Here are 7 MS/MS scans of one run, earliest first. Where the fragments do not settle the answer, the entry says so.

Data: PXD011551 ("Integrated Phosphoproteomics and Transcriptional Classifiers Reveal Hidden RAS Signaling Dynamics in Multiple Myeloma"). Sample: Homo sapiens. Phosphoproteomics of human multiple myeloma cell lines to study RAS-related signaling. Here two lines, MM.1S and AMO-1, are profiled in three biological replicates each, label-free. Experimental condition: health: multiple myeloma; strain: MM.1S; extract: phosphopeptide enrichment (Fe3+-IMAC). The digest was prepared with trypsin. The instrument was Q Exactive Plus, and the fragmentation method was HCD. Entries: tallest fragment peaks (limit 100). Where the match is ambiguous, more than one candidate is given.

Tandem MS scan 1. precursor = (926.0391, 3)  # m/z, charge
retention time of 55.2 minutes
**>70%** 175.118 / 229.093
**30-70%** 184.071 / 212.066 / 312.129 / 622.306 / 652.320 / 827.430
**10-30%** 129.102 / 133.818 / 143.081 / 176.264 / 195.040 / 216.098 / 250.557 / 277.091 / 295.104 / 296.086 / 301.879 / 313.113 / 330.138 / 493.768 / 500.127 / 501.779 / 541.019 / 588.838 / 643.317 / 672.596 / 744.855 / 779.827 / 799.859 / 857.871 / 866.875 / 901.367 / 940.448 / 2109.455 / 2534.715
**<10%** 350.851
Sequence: NNTAAETEDDES[+79.9663]DGEDRGGGTSGVRR selected as M+1
How sure: 55%
Close rivals: none found
Precursor neutral mass: 2775.095 Da (M+1 peak)
Matched peaks:
- 175.118: y1
- 501.779: y10++
- 652.320: y13++
- 857.871: y16++
- 229.093: b2
- 330.138: b3
- 643.317: y13-H2O++
- 212.066: b2-NH3
- 312.129: b3-H2O
- 313.113: b3-NH3
- 143.081: int AA
- 216.098: int NT

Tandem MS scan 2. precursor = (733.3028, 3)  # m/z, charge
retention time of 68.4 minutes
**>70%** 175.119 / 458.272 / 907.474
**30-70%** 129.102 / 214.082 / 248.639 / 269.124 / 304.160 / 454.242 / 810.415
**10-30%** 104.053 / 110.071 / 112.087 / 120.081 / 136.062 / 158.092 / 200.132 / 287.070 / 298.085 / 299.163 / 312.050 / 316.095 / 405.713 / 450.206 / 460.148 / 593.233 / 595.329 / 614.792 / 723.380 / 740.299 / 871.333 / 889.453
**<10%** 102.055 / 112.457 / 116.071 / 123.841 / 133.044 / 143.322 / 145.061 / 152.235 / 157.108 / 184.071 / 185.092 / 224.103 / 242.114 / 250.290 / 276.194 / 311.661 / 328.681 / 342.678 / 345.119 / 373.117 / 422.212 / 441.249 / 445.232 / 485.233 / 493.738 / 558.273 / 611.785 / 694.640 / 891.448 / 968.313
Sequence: RRNS[+79.9663]TSSTNQNMFC[+57.0215]EER selected as M+1
How sure: 85%
Close rivals: RRNST[+79.9663]SSTNQNMFC[+57.0215]EER selected as M+1 (10%)
The peaks do not settle the modification site.
Mods: phosphorylation on S4 and carbamidomethylation on C14 | Protein's organism: Homo sapiens | Precursor neutral mass: 2196.887 Da (M+1 peak)
Matched peaks (first sequence):
- 175.119: y1
- 304.160: y2
- 593.233: y4
- 740.299: y5
- 871.333: y6
- 157.108: b2++
- 158.092: y1-NH3
- 248.639: b4-H3PO4++
- 299.163: b5-H3PO4++
- 342.678: b6-H3PO4++
- 493.738: b9-H3PO4++
- 614.792: b11-H3PO4++
- 102.055: Imm-E
- 104.053: Imm-M
- 112.087: Imm-R-NH3
- 120.081: Imm-F
- 133.044: Imm-C(cam)

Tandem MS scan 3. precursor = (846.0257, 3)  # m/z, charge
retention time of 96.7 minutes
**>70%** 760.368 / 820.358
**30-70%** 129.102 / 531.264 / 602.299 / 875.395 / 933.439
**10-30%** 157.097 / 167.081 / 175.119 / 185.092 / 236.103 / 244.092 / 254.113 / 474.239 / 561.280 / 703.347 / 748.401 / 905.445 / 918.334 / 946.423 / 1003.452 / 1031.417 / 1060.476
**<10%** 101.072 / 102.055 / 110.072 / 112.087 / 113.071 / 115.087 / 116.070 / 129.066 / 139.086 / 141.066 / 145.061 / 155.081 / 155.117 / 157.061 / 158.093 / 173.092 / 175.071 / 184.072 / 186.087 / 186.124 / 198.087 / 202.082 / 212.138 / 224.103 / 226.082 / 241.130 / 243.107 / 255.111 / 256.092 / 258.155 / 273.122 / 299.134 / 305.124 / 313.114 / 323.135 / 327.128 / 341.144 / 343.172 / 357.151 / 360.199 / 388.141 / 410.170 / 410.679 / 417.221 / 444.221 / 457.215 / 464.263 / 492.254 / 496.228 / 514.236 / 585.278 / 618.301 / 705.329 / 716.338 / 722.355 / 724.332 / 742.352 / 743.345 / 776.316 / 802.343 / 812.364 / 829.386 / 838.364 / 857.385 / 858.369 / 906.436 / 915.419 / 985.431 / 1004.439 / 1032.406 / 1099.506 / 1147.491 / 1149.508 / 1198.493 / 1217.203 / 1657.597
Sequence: TRAYS[+79.9663]GSDLPSSSSGGAN[+0.9840]GTAGGGGGAR
How sure: 90%
Close rivals: none found
Mods: phosphorylation on S5 and deamidation on N18 | Precursor mass error: -2.8 ppm | Protein's organism: Homo sapiens | Precursor neutral mass: 2535.055 Da
Matched peaks:
- 175.119: y1
- 360.199: y4
- 417.221: y5
- 474.239: y6
- 531.264: y7
- 602.299: y8
- 703.347: y9
- 760.368: y10
- 875.395: y11
- 946.423: y12
- 1003.452: y13
- 1060.476: y14
- 258.155: b2
- 492.254: b4
- 918.334: b8
- 1031.417: b9
- 158.093: y1-NH3
- 343.172: y4-NH3
- 457.215: y6-NH3
- 514.236: y7-NH3
- 585.278: y8-NH3
- 742.352: y10-H2O
- 743.345: y10-NH3
- 857.385: y11-H2O
- 858.369: y11-NH3
- 241.130: b2-NH3
- 561.280: b5-H3PO4
- 618.301: b6-H3PO4
- 705.329: b7-H3PO4
- 820.358: b8-H3PO4
- 410.679: b8-H3PO4++
- 933.439: b9-H3PO4
- 464.263: a4
- 101.072: int GA-CO
- 129.066: int GA
- 145.061: int GS
- 155.081: int TA-H2O
- 157.061: int SS-H2O
- 157.097: int PS-CO
- 167.081: int PS-H2O
- 173.092: int TA
- 175.071: int SS
- 184.072: int SGG-H2O
- 185.092: int PS
- 186.087: int GGA
- 202.082: int SGG
- 243.107: int AGGG
- 244.092: int GAN[+0.9840]
- 112.087: Imm-R-NH3

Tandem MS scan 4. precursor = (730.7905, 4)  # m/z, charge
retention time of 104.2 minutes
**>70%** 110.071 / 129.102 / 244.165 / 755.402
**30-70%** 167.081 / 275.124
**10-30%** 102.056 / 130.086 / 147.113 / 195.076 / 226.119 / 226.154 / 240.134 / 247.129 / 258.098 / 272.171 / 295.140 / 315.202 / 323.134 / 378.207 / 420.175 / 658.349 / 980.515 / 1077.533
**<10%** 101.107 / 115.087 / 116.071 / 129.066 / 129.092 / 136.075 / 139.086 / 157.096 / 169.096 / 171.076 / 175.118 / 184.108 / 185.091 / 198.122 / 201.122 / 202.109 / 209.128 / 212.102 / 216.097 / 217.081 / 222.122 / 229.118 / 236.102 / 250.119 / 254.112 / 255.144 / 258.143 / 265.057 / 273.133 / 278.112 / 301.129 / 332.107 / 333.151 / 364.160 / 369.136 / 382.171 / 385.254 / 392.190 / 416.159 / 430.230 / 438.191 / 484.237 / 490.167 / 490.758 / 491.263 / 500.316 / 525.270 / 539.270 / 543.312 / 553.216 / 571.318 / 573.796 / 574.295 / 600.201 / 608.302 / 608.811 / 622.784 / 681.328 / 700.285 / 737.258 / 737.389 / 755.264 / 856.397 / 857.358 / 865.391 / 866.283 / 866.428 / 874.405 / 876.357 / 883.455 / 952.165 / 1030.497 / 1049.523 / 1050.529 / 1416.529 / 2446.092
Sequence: HHYDSDEKS[+79.9663]ET[+79.9663]REN[+0.9840]GVTDDLDAPK selected as M+1
How sure: 80%
Close rivals: HHYDS[+79.9663]DEKS[+79.9663]ETRENGVTDDLDAPK selected as M+2 (5%)
Protein's organism: Homo sapiens | Precursor neutral mass: 2919.133 Da (M+1 peak)
Matched peaks (first sequence):
- 147.113: y1
- 244.165: y2
- 315.202: y3
- 430.230: y4
- 543.312: y5
- 658.349: y6
- 874.405: y8
- 1030.497: y10
- 275.124: b2
- 438.191: b3
- 553.216: b4
- 755.264: b6
- 129.102: y1-H2O
- 130.086: y1-NH3
- 226.154: y2-H2O
- 856.397: y8-H2O
- 420.175: b3-H2O
- 737.258: b6-H2O
- 369.136: b6-H2O++
- 247.129: a2
- 240.134: int GVT-H2O
- 258.143: int GVT
- 332.107: int SDE
- 101.107: Imm-K
- 102.056: Imm-E
- 110.071: Imm-H
- 136.075: Imm-Y

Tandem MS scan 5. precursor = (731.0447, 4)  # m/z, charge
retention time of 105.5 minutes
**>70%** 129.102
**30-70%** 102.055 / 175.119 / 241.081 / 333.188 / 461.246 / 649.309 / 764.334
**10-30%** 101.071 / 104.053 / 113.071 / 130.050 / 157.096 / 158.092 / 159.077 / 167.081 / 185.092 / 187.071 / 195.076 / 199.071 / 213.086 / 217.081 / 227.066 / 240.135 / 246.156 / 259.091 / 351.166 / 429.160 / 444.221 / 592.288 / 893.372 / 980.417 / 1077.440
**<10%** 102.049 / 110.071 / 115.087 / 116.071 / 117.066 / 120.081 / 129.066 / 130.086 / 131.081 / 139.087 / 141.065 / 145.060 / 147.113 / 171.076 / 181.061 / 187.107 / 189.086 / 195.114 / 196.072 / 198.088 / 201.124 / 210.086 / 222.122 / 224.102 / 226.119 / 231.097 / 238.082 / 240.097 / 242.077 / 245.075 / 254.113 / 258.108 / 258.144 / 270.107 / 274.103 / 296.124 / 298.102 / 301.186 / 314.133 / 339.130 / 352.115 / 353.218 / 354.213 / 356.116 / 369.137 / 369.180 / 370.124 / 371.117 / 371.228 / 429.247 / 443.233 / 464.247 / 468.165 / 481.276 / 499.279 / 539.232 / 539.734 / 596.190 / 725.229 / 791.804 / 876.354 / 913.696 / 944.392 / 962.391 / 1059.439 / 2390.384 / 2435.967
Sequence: EKLQEEGGGS[+79.9663]DEEETGSPSEDGMQSAR selected as M+2
How sure: 50%
Close rivals: EKLQEEGGGSDEEETGS[+79.9663]PSEDGMQSAR selected as M+2 (35%); EKLQEEGGGSDEEET[+79.9663]GSPSEDGMQSAR selected as M+2 (10%)
The peaks do not settle the modification site.
Protein's organism: Homo sapiens | Precursor neutral mass: 2920.150 Da (M+2 peak)
Matched peaks (first sequence):
- 175.119: y1
- 246.156: y2
- 333.188: y3
- 461.246: y4
- 592.288: y5
- 649.309: y6
- 764.334: y7
- 893.372: y8
- 980.417: y9
- 539.232: y10++
- 258.144: b2
- 371.228: b3
- 499.279: b4
- 158.092: y1-NH3
- 443.233: y4-H2O
- 444.221: y4-NH3
- 222.122: y4-H2O++
- 876.354: y8-NH3
- 962.391: y9-H2O
- 1059.439: y10-H2O
- 240.135: b2-H2O
- 353.218: b3-H2O
- 481.276: b4-H2O
- 1077.440: b10-H2O
- 102.055: a1
- 117.066: int GS-CO
- 131.081: int TG-CO
- 141.065: int TG-H2O
- 145.060: int GS
- 157.096: int SP-CO
- 159.077: int TG
- 167.081: int SP-H2O
- 185.092: int SP
- 187.071: int EG
- 189.086: int SE-CO
- 199.071: int SE-H2O
- 213.086: int ET-H2O
- 217.081: int SE
- 227.066: int DE-H2O
- 231.097: int ET
- 240.097: int QE-H2O
- 241.081: int EE-H2O
- 245.075: int DE
- 258.108: int QE
- 259.091: int EE
- 296.124: int PSE-H2O
- 314.133: int PSE
- 429.160: int PSED
- 101.071: Imm-Q
- 104.053: Imm-M
- 539.734: y10++ isotope

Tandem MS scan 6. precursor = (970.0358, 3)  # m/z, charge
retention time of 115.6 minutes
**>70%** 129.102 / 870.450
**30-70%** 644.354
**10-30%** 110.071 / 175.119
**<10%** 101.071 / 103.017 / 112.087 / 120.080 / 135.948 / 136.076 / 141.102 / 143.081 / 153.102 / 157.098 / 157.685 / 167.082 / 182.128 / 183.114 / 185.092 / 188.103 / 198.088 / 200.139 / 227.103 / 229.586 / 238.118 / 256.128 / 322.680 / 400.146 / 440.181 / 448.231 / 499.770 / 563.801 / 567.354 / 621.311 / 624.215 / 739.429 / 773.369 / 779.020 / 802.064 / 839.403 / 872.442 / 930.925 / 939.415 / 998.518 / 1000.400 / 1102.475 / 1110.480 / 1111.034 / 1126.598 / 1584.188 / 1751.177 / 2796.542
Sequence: KAPS[+79.9663]AS[+79.9663]DS[+79.9663]DSKADS[+79.9663]DGAKPEPVAMAR
How sure: 20%
Close rivals: KAPS[+79.9663]ASDS[+79.9663]DS[+79.9663]KADS[+79.9663]DGAKPEPVAMAR (20%); KAPS[+79.9663]AS[+79.9663]DSDS[+79.9663]KADS[+79.9663]DGAKPEPVAMAR (20%); KAPSAS[+79.9663]DS[+79.9663]DS[+79.9663]KADS[+79.9663]DGAKPEPVAMAR (15%)
The peaks do not settle the modification site.
Precursor neutral mass: 2907.086 Da
Matched peaks (first sequence):
- 175.119: y1
- 448.231: y4
- 644.354: y6
- 322.680: y6++
- 870.450: y8
- 499.770: y9++
- 1126.598: y11
- 563.801: y11++
- 621.311: y12++
- 200.139: b2
- 182.128: b2-H2O
- 183.114: b2-NH3
- 227.103: int PE
- 112.087: Imm-R-NH3

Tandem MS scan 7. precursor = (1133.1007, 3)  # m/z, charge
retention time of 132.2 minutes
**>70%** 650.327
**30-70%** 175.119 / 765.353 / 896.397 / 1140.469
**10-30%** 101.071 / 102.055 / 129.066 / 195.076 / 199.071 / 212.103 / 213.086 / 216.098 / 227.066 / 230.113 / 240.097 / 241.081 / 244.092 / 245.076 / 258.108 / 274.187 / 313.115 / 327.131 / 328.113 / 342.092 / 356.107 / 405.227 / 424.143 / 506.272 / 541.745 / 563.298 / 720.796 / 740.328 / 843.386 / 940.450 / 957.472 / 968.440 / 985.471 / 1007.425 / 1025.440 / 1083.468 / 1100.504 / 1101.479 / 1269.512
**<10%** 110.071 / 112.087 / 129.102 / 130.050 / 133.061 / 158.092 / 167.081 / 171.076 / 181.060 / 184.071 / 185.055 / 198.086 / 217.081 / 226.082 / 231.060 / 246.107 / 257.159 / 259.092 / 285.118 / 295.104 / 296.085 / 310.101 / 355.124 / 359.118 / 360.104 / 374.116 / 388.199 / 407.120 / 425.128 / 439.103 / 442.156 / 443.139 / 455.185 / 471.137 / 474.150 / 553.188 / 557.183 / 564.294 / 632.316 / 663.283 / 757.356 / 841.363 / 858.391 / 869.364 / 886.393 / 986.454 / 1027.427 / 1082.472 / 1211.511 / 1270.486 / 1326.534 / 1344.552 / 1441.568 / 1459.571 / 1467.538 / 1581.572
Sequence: QESQQREVDQDDEENS[+79.9663]EEDEMDSGTMVR selected as M+2
How sure: 85%
Close rivals: QESQQREVDQ[+0.9840]DDEENS[+79.9663]EEDEMDSGTMVR selected as M+1 (10%)
The 1 Da shift has two readings: isotope or deamidation.
Mods: phosphorylation on S16 | Protein's organism: Homo sapiens | Precursor neutral mass: 3396.280 Da (M+2 peak)
Matched peaks (first sequence):
- 175.119: y1
- 274.187: y2
- 405.227: y3
- 506.272: y4
- 563.298: y5
- 650.327: y6
- 765.353: y7
- 896.397: y8
- 1025.440: y9
- 1140.469: y10
- 1269.512: y11
- 258.108: b2
- 757.356: b6
- 886.393: b7
- 985.471: b8
- 1100.504: b9
- 158.092: y1-NH3
- 257.159: y2-NH3
- 388.199: y3-NH3
- 632.316: y6-H2O
- 1007.425: y9-H2O
- 240.097: b2-H2O
- 241.081: b2-NH3
- 327.131: b3-H2O
- 328.113: b3-NH3
- 455.185: b4-H2O
- 740.328: b6-NH3
- 869.364: b7-NH3
- 968.440: b8-NH3
- 1083.468: b9-NH3
- 541.745: b9-H2O++
- 663.283: b11-H2O++
- 1441.568: b12-NH3
- 720.796: b12-H2O++
- 101.071: a1
- 230.113: a2
- 957.472: a8
- 198.086: int SQ-H2O
- 199.071: int ES-H2O
- 216.098: int SQ
- 217.081: int ES
- 227.066: int DE-H2O
- 231.060: int DD
- 244.092: int DQ
- 245.076: int DE
- 246.107: int SGT
- 259.092: int EE
- 342.092: int DDE-H2O
- 356.107: int DEE-H2O
- 359.118: int DQD
- 360.104: int DDE
- 374.116: int DEE
- 102.055: Imm-E
- 112.087: Imm-R-NH3